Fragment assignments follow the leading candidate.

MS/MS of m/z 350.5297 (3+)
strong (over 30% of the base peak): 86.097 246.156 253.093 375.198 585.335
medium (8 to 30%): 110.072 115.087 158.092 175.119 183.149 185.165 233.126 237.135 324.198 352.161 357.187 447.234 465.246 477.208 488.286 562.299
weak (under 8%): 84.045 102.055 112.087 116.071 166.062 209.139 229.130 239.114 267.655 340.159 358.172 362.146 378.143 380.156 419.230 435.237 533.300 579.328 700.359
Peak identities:
84.045 → immonium E-H2O
86.097 → immonium L/I
102.055 → immonium E
110.072 → immonium H
112.087 → immonium R-NH3
158.092 → y_1-NH3
175.119 → y_1
185.165 → a_2
209.139 → internal VH-CO
229.130 → y_2-NH3
233.126 → b_4 2+
237.135 → internal VH
246.156 → y_2
253.093 → internal HD
352.161 → internal VHD
357.187 → y_3-H2O
358.172 → y_3-NH3
375.198 → y_3
447.234 → b_4-H2O
465.246 → b_4
488.286 → y_4
562.299 → b_5
585.335 → y_5
700.359 → y_6
First choice: LVHDPIEAR
ID confidence: 0.99
Alternative assignments: none in contention
Formula: C46H76N14O14
Mass error: +0.7 ppm
Share of listed intensity explained: 83%
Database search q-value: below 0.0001
Protein: ABC transporter domain-containing protein (SMACR_09589, A0A8S8ZD37)
Order taken from the database: L1-H3

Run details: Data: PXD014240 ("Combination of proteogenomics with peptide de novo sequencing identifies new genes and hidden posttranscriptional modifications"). The sample originates from Sordaria macrospora. Sample details: strain: R19027 (wild type); genotype: wild type; genome: PRJNA391581; material: mycelium; time: 7 days; medium: BMM liquid medium; method: trypsin digestion, pH 8. Cleavage enzyme: trypsin.